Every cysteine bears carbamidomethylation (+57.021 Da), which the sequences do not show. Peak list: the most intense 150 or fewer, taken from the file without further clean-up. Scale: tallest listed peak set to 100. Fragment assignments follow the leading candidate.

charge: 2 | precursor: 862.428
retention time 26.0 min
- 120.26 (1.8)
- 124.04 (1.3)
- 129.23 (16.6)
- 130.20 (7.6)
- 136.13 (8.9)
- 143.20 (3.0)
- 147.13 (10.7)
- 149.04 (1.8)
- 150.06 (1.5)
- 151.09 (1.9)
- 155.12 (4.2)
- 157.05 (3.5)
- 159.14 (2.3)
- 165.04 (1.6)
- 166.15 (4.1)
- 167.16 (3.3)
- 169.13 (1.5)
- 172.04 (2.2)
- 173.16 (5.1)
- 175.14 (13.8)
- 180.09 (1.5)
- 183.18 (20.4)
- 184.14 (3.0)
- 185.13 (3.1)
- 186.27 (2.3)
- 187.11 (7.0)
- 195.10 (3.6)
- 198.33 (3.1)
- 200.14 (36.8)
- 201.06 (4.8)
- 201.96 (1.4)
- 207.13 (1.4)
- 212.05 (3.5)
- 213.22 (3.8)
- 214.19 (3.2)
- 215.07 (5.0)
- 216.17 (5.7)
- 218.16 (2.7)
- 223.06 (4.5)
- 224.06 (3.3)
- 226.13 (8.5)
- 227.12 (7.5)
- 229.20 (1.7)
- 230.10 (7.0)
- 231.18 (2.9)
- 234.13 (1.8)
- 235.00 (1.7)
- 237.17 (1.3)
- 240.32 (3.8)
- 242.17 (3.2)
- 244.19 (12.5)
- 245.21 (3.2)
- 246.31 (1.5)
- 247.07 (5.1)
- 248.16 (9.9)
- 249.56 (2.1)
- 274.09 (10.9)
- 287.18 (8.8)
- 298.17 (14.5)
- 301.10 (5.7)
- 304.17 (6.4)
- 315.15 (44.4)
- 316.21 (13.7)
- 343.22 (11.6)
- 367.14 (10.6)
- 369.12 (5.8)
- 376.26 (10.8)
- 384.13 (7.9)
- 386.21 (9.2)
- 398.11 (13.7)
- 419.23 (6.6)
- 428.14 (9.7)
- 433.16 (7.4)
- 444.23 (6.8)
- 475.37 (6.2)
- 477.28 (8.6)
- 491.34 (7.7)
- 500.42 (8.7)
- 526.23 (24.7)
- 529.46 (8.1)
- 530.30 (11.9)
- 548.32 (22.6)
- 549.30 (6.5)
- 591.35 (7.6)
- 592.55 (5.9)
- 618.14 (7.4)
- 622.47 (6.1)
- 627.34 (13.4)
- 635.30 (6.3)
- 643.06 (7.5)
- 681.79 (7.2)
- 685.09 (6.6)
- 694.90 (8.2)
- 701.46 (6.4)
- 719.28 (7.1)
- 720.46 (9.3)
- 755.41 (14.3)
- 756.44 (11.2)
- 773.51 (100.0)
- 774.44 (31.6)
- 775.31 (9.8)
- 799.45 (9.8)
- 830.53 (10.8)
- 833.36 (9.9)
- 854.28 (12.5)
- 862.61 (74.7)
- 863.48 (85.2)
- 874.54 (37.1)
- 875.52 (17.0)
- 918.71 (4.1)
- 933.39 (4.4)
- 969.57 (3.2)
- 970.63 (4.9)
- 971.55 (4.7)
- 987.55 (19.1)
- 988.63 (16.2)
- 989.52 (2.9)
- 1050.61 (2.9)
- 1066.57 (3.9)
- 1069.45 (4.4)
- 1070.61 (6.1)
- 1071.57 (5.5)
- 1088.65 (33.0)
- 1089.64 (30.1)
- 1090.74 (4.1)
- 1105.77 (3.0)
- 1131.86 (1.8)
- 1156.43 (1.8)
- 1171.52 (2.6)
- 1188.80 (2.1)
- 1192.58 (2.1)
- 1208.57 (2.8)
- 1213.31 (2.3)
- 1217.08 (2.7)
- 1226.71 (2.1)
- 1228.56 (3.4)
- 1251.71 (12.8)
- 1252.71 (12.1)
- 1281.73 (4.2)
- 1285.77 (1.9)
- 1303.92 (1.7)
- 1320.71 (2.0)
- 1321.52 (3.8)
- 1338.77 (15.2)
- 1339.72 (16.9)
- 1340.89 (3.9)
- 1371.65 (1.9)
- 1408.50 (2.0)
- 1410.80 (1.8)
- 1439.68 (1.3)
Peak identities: y1 +K at 147.13 | y2 +T at 248.16 | y3 +K at 376.26 | y4 +D at 491.34 | y5 +G at 548.32 | y7 +PQ at 773.51 | y8 +T at 874.54 | y9 +L at 987.55 | y10 +T at 1088.65 | y11 +Y at 1251.71 | y12 +S at 1338.77 | b2 +AQ at 200.14 | b3 +D at 315.15 | b4 +A at 386.21 | y1-H2O at 129.23 | y5-H2O at 530.30 | y7-H2O at 755.41 | y9-H2O at 969.57 | y9-NH3 at 970.63 | y10-H2O at 1070.61 | b2-NH3 at 183.18 | b3-NH3 at 298.17 | b4-NH3 at 369.12 | b7-H2O at 719.28 | b7-NH3 at 720.46 | b8-NH3 at 833.36 | b9-H2O at 933.39 | a3 at 287.18 | Imm-Y at 136.13 | y5 13C at 549.30 | y7 13C at 774.44 | y8 13C at 875.52 | y11 13C at 1252.71
Likeliest peptide: AQDASYTLTPQGDKTK
Estimated confidence: 99%
Elemental formula: C73H118N20O28 | Monoisotopic mass: 1722.8424 Da | Backbone bonds with an ion: 13 of 15 | Source protein: Cyclase/dehydrase (MSMEI_5584, I7GFP2) | Taxon: Mycolicibacterium smegmatis | Observed mass: 1722.841 Da | Stretches of unproven order: A1-Q2, P10-Q11

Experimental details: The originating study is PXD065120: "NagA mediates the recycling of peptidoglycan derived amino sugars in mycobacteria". Sampled organism(s): Mycolicibacterium smegmatis. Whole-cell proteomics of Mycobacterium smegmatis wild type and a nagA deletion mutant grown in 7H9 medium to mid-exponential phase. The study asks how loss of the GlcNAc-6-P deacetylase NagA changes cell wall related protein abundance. Conditions of this sample: material: whole cells; medium: Middlebrook 7H9; time: mid-exponential phase (OD600 0.8); genotype: wild type. The peptides result from digestion with trypsin. What were the spectra measured on? Orbitrap Fusion. MS2 resolution: low (0.5 m/z tolerance).